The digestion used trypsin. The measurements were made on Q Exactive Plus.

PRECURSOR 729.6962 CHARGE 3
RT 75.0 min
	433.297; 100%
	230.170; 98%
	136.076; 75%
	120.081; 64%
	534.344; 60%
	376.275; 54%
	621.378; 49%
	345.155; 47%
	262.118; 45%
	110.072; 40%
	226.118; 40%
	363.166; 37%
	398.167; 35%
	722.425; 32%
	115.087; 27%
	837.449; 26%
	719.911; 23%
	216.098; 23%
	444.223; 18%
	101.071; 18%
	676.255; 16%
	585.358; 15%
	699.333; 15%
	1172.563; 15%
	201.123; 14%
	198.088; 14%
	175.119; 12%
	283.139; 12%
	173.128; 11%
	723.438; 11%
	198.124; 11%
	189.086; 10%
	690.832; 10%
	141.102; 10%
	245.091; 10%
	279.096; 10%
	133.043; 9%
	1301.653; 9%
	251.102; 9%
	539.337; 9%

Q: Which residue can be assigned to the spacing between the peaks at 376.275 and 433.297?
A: Spacing 57.022 -> glycine (G), residue mass 57.021.

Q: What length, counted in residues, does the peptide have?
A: Its length is 18 residues.

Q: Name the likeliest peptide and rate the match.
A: FNTVITNPQGDYDTSTGK(+229.16)
Reliability: 0.99

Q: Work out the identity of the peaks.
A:
- 101.07: imm Q
- 120.08: imm F
- 136.08: imm Y
- 173.13: internal TV-CO
- 189.09: internal TS
- 198.09: internal NT-H2O
- 198.12: internal PQ-CO
- 201.12: internal TV
- 216.10: internal NT
- 226.12: internal PQ
- 230.17: cleaved tag
- 245.09: b(2)-NH3
- 251.10: internal DY-CO
- 262.12: b(2)
- 279.10: internal DY
- 283.14: internal PQG
- 345.16: b(3)-H2O
- 363.17: b(3)
- 376.28: y(1)
- 398.17: internal PQGD
- 433.30: y(2)
- 444.22: b(4)-H2O
- 534.34: y(3)
- 621.38: y(4)
- 676.26: internal PQGDYD
- 690.83: y(11)-NH3^2
- 699.33: y(11)^2
- 722.43: y(5)
- 837.45: y(6)
- 1172.56: y(9)

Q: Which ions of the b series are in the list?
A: b2 and b3.

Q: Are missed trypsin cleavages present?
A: It has none.